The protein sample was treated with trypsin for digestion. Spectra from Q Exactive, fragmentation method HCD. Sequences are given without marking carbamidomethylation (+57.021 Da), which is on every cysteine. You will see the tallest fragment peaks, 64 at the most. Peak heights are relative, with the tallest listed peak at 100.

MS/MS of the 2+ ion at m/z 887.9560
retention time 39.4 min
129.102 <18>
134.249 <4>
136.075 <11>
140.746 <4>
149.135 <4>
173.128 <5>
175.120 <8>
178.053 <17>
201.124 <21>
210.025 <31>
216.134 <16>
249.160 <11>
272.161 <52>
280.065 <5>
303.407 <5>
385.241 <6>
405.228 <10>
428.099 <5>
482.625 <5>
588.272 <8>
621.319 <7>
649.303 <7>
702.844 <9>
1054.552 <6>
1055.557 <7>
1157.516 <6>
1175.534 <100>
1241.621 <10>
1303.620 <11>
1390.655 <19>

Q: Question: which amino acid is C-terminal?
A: Arginine, written R.

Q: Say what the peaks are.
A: 175.120 = y1 +R; 405.228 = y3 +MV; 649.303 = y5 +ED; 1175.534 = y10; 588.272 = y10 2+; 1303.620 = y11 +K; 1390.655 = y12 +S; 201.124 = b2 +SL; 272.161 = b3 +A; 385.241 = b4 +I; 1157.516 = y10-H2O; 173.128 = a2; 216.134 = SK internal

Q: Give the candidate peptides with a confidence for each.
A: SLAISKPTVNDEDMVR (confidence 0.99)

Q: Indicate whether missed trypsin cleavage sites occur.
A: The peptide contains none.

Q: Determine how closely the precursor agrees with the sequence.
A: Theoretical m/z = 887.9538, thus error = +2.4 ppm.